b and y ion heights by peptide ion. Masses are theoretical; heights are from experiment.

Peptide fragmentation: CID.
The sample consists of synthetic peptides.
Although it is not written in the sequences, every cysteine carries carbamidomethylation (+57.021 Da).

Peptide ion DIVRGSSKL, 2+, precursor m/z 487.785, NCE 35
229.118   317 b(2)
260.197   122 y(2)
324.195   24 y(6)^2+
328.187   49 b(3)
347.229   73 y(3)
358.190   24 b(7)^2+
373.730   293 y(7)^2+
422.238   293 b(8)^2+
430.272   561 y(8)^2+
434.261   24 y(4)
541.309   73 b(5)
628.341   342 b(6)
647.383   122 y(6)
715.373   1000 b(7)
746.452   293 y(7)
843.468   390 b(8)

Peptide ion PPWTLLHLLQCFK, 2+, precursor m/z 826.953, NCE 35
294.181   65 y(2)
381.192   65 b(3)
423.237   65 b(7)^2+
454.212   226 y(3)
473.252   32 y(7)^2+
479.779   129 b(8)^2+
482.240   129 b(4)
536.321   97 b(9)^2+
582.270   226 y(4)
586.336   65 y(9)^2+
595.324   161 b(5)
600.350   194 b(10)^2+
636.860   97 y(10)^2+
680.366   452 b(11)^2+
695.354   387 y(5)
708.408   323 b(6)
729.900   258 y(11)^2+
753.900   161 b(12)^2+
778.426   1000 y(12)^2+
808.439   936 y(6)
845.467   226 b(7)
945.497   548 y(7)
958.551   290 b(8)
1058.582   387 y(8)
1071.635   387 b(9)
1171.666   258 y(9)
1199.693   290 b(10)
1272.713   194 y(10)
1359.724   97 b(11)
1458.793   97 y(11)
1506.793   32 b(12)
1555.845   32 y(12)

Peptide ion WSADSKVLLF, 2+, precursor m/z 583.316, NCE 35
166.086   130 y(1)
274.119   290 b(2)
279.170   430 y(2)
338.158   20 b(6)^2+
345.156   30 b(3)
392.254   70 y(3)
444.235   170 b(8)^2+
446.761   30 y(8)^2+
460.183   160 b(4)
490.277   30 y(9)^2+
491.323   360 y(4)
500.777   1000 b(9)^2+
547.215   180 b(5)
619.418   100 y(5)
675.310   110 b(6)
706.450   240 y(6)
774.378   130 b(7)
821.477   280 y(7)
887.462   680 b(8)
892.514   840 y(8)
979.546   190 y(9)
1000.546   730 b(9)

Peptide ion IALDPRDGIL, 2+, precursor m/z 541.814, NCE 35
185.128   240 b(2)
245.186   20 y(2)
287.171   10 y(5)^2+
298.213   130 b(3)
302.207   10 y(3)
335.698   90 y(6)^2+
391.214   20 b(7)^2+
393.211   180 y(7)^2+
413.239   480 b(4)
419.725   90 b(8)^2+
449.753   820 y(8)^2+
476.267   1000 b(9)^2+
485.272   180 y(9)^2+
510.292   50 b(5)
573.336   20 y(5)
666.393   30 b(6)
670.388   970 y(6)
781.420   30 b(7)
785.415   430 y(7)
838.442   80 b(8)
898.499   680 y(8)
951.526   160 b(9)
969.536   90 y(9)

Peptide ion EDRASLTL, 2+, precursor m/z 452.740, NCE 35
132.102   200 y(1)
233.150   740 y(2)
245.077   20 b(2)
280.127   10 b(5)^2+
330.706   40 y(6)^2+
346.234   60 y(3)
387.193   1000 b(7)^2+
388.219   30 y(7)^2+
401.178   50 b(3)
433.266   50 y(4)
472.215   40 b(4)
504.303   30 y(5)
559.247   110 b(5)
660.404   90 y(6)
672.331   670 b(6)
773.379   800 b(7)
775.431   10 y(7)

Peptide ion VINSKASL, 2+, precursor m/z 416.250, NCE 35
213.160   320 b(2)
219.134   20 y(2)
327.203   40 b(3)
350.703   30 b(7)^2+
366.716   20 y(7)^2+
505.298   80 y(5)
542.330   20 b(5)
613.367   20 b(6)
619.341   1000 y(6)
700.399   40 b(7)
732.425   30 y(7)